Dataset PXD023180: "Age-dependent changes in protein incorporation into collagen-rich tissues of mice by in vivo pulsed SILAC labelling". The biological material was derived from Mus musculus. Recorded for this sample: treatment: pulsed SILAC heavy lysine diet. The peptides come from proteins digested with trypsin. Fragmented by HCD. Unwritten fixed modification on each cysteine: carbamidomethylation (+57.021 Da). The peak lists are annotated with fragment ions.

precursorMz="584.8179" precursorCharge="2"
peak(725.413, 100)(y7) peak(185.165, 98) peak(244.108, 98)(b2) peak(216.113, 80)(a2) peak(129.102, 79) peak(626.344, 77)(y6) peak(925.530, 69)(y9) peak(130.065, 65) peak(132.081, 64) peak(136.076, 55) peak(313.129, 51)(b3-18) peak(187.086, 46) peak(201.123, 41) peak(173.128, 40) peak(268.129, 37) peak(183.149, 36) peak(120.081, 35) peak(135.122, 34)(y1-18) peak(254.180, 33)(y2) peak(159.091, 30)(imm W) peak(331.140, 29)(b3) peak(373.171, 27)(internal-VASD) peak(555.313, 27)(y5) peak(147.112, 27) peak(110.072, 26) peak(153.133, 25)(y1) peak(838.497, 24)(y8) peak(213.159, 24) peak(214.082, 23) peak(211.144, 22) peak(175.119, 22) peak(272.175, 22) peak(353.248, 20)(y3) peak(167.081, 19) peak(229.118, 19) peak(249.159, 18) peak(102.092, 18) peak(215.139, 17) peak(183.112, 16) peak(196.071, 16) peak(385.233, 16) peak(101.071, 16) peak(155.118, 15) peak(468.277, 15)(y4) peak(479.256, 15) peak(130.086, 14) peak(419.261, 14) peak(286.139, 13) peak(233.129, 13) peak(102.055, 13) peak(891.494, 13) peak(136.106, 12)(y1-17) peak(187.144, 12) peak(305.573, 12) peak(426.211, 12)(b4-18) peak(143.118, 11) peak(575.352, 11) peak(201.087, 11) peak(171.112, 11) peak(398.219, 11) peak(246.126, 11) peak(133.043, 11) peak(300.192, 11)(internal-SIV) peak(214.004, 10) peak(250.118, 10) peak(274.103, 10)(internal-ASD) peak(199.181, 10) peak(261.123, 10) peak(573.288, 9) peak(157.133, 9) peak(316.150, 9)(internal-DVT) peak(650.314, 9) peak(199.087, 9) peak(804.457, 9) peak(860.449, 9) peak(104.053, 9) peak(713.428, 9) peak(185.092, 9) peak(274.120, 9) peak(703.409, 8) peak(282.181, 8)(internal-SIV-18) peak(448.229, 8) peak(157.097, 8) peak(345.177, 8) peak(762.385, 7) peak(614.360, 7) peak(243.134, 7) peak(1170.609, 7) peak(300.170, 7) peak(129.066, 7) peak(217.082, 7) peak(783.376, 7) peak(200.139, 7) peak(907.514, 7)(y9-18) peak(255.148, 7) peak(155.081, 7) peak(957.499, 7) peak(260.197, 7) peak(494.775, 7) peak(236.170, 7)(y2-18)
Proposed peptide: GWSIVASDVTK(+6.02) (0.99)
Formula: C46[13C]6H83N13O17
Calculated monoisotopic mass: 1167.6231 Da
Bonds covered: 9 of 10
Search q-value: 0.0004
Protein match: Titin (Ttn, A2ASS6)
Location: 19836-19846
Order taken from the database: G1-W2